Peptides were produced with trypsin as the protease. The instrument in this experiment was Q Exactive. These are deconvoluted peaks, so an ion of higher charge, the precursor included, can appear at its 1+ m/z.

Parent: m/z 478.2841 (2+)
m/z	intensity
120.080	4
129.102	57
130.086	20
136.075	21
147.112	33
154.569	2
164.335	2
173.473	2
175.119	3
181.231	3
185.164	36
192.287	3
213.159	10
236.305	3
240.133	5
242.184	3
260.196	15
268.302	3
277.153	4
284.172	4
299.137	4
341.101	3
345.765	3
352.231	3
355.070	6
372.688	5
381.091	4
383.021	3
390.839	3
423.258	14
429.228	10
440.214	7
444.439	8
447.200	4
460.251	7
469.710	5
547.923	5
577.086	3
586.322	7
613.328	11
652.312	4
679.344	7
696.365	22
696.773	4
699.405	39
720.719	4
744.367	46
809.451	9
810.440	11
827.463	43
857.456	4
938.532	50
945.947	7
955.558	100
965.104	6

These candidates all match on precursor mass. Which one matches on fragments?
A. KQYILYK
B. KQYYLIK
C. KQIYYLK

(C)
Matched b and y ions stand at 5 for A, 6 for B and 8 for C.

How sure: near certain, 99%
Ion assignments: 129.102 (y1-H2O), 130.086 (y1-NH3), 136.075 (imm Y), 147.112 (y1), 240.133 (b2-NH3), 242.184 (y2-H2O), 260.196 (y2), 352.231 (b3-H2O), 423.258 (y3), 440.214 (internal IYY), 586.322 (y4), 679.344 (b5-NH3), 696.365 (b5), 699.405 (y5), 809.451 (b6), 810.440 (y6-NH3), 827.463 (y6), 955.558 (prec)